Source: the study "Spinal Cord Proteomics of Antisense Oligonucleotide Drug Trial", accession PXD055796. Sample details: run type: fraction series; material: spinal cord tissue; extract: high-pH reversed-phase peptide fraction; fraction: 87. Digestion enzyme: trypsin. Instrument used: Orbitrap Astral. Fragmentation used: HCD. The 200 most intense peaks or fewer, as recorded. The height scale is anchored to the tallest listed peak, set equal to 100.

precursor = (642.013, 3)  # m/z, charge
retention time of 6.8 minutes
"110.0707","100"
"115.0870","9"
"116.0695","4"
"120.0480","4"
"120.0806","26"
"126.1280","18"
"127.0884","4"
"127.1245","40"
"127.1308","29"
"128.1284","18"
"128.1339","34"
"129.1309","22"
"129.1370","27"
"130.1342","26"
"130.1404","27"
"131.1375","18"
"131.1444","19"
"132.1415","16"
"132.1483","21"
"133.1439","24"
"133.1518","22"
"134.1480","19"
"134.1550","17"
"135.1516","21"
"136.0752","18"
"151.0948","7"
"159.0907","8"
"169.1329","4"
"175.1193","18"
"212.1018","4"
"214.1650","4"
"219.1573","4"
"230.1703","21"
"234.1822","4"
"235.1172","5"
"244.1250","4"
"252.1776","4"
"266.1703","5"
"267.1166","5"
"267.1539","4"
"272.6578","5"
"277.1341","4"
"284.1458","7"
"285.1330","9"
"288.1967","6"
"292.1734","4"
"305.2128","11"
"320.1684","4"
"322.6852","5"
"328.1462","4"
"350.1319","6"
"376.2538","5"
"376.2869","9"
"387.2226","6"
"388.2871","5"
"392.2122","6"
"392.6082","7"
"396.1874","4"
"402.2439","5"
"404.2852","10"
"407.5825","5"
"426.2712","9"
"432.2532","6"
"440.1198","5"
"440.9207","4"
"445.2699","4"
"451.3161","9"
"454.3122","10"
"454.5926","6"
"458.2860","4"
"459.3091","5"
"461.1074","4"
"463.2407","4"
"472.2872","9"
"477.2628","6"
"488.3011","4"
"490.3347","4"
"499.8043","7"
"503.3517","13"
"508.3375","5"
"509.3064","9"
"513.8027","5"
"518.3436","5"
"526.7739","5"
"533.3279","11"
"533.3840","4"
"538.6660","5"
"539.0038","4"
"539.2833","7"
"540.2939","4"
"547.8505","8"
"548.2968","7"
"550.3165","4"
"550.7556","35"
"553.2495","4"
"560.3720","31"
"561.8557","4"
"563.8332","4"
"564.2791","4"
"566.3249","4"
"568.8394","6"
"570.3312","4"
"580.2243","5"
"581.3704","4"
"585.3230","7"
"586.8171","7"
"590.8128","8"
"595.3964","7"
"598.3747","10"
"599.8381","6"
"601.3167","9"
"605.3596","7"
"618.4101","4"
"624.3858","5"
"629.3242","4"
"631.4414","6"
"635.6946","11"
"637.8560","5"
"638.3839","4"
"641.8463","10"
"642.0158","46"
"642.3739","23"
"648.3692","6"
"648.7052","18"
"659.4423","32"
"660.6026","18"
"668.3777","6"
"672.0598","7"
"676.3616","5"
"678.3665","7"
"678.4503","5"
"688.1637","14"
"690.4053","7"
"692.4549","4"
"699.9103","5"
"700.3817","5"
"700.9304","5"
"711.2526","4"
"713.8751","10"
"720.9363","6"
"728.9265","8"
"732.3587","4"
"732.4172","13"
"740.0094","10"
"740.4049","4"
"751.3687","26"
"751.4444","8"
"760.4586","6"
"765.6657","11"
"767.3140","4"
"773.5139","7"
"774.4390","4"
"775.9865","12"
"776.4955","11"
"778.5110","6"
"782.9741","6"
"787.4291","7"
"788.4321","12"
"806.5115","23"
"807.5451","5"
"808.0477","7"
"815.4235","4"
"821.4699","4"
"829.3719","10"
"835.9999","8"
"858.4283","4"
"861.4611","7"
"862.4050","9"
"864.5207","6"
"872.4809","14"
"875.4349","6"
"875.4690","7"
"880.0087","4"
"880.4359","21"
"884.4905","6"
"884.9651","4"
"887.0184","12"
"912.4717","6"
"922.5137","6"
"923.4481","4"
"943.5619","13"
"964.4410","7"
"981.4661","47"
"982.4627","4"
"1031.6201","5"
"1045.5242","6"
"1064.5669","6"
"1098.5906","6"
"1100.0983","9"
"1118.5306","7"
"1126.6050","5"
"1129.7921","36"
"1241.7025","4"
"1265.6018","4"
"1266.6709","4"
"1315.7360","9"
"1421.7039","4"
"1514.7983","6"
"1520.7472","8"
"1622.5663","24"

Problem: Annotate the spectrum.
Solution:
ion	m/z
y1	175.1193
y3	402.2439
y6	751.3687
y8	981.4661
y9	1118.5306
y10	1265.6018
y12	1421.7039
y13	1520.7472
b1	404.2852
b2	503.3517
b3	560.3720
b4	659.4423
b5	806.5115
b6	943.5619
b6(2+)	472.2872
b13(2+)	875.4690
y7-H2O	862.4050
y8-NH3	964.4410
y9-H2O(2+)	550.7556
b7-H2O(2+)	513.8027
a1	376.2869
a5	778.5110
prec(3+)	642.0158
H immonium	110.0707
F immonium	120.0806
Y immonium	136.0752
cleaved tag	305.2128
reporter ion	126.1280
reporter ion	127.1245
reporter ion	127.1308
reporter ion	128.1284
reporter ion	128.1339
reporter ion	129.1309
reporter ion	129.1370
reporter ion	130.1342
reporter ion	130.1404
reporter ion	131.1375
reporter ion	131.1444
reporter ion	132.1415
reporter ion	132.1483
reporter ion	133.1439
reporter ion	133.1518
reporter ion	134.1480
reporter ion	134.1550
reporter ion	135.1516
y8+i	982.4627

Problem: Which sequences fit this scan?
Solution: (tmtpro)-VVGVFHTEYGELNR
Conf.: 0.99
Other candidates: none found

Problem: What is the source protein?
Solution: Protein NipSnap homolog 3B (NIPSNAP3B, Q9BS92), residues 180 to 193.

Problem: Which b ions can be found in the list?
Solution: b1, b2, b3, b4, b5, b6 and b13.